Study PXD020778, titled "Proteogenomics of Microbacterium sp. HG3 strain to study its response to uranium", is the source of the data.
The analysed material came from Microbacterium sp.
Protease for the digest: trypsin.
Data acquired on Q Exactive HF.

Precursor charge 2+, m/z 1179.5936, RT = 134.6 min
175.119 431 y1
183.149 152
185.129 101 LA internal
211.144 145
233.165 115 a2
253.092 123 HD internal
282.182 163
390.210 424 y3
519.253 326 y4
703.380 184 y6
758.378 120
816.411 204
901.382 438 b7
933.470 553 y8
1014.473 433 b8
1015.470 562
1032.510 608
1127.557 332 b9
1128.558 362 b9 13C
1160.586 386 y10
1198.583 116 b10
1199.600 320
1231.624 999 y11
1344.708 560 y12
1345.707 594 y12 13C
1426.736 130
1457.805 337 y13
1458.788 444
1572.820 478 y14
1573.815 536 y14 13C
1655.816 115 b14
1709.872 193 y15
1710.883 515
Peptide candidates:
- FIDSWHDLLAQVTEALESQR (confident, 99%)
Modifications: none | Formula: C105H160N28O34 | Precursor error: +3.2 ppm | Share of listed intensity explained: 71% | Cleavages seen: 11 of 19 | Order not shown by the fragments: F1-W5, Q11-V12, T13-E14, A15-L16, S18-Q19